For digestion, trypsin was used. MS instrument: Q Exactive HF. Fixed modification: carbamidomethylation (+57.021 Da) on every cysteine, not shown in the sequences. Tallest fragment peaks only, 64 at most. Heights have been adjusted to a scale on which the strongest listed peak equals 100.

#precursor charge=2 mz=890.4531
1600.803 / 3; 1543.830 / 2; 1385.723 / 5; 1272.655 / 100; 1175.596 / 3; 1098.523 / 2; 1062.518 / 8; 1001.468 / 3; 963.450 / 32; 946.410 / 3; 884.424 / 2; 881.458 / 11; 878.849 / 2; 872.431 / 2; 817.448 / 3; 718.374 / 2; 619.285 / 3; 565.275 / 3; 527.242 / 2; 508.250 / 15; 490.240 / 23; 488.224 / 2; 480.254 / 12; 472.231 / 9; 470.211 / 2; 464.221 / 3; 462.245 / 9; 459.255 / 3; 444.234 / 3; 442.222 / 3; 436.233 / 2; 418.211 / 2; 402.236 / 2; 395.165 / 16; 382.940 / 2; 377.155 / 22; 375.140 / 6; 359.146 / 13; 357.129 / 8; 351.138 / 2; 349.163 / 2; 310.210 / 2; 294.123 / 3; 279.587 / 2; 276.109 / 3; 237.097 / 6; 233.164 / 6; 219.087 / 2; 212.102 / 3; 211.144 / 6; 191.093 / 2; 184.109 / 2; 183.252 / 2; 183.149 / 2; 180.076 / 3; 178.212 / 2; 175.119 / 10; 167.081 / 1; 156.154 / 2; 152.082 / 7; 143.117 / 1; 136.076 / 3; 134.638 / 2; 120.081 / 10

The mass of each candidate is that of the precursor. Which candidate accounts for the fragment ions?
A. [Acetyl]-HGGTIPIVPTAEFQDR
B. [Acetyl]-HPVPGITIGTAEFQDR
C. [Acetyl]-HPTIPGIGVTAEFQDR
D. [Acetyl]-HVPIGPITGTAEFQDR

Answer: A
Matching b and y ions: 17 for A, 5 for B, 5 for C and 5 for D.

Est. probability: 85%
Fragment ions: 175.12 y1; 418.21 y3; 565.28 y4; 963.45 y8; 1062.52 y9; 1175.60 y10; 1272.66 y11; 1385.72 y12; 1543.83 y14; 1600.80 y15; 180.08 b1; 237.10 b2; 294.12 b3; 395.17 b4; 508.25 b5; 718.37 b7; 817.45 b8; 946.41 y8-NH3; 219.09 b2-H2O; 276.11 b3-H2O; 377.16 b4-H2O; 490.24 b5-H2O; 152.08 a1; 480.25 a5; 881.46 parent-H2O^2; 183.15 internal IP-CO; 211.14 internal IP; 310.21 internal PIV; 120.08 F immonium